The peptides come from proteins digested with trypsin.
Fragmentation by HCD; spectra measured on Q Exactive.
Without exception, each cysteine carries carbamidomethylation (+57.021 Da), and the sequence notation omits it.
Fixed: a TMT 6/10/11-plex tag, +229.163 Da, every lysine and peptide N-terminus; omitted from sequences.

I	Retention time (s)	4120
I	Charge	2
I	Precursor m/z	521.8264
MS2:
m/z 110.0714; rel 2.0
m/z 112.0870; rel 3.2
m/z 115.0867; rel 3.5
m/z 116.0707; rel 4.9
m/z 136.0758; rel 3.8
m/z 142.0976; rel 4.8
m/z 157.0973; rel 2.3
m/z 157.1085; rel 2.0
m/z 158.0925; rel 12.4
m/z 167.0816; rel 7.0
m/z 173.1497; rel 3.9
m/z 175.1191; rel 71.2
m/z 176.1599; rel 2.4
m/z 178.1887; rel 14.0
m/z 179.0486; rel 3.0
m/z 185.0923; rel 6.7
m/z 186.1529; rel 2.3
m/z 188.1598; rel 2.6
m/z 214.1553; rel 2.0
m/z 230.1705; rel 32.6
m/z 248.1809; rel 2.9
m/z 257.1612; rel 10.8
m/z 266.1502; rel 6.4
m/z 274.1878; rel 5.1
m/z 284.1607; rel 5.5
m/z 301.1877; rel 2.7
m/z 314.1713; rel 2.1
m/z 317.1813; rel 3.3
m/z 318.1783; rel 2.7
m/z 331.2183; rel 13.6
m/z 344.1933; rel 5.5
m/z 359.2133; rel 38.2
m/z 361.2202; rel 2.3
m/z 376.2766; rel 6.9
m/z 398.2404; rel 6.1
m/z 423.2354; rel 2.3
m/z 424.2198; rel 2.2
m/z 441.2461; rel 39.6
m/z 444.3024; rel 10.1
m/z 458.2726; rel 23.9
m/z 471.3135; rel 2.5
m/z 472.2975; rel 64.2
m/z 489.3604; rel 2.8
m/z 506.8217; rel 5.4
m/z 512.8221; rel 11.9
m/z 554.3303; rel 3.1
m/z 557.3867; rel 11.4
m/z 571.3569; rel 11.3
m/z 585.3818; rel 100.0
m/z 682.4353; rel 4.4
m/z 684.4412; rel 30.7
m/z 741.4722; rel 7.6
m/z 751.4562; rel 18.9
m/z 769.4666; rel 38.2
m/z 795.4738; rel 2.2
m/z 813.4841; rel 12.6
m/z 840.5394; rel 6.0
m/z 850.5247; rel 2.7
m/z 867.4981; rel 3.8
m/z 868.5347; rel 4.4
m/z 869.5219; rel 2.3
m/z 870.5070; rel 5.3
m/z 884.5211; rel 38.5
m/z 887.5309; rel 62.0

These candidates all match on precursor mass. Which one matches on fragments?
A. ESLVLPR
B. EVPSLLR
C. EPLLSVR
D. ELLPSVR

Best fit: D
How many b and y ions does each candidate match? 4 for A, 6 for B, 8 for C and 12 for D.

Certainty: secure, 99%
Peaks accounted for: 175.12 [y1], 274.19 [y2], 361.22 [y3], 458.27 [y4], 571.36 [y5], 684.44 [y6], 359.21 [b1], 472.30 [b2], 585.38 [b3], 682.44 [b4], 769.47 [b5], 868.53 [b6], 157.11 [y1-H2O], 158.09 [y1-NH3], 257.16 [y2-NH3], 344.19 [y3-NH3], 441.25 [y4-NH3], 554.33 [y5-NH3], 751.46 [b5-H2O], 850.52 [b6-H2O], 331.22 [a1], 444.30 [a2], 557.39 [a3], 741.47 [a5], 840.54 [a6], 512.82 [precursor-H2O^2+], 157.10 [internal PS-CO], 167.08 [internal PS-H2O], 185.09 [internal PS], 266.15 [internal PSV-H2O], 284.16 [internal PSV], 112.09 [immonium R-NH3], 230.17 [intact tag]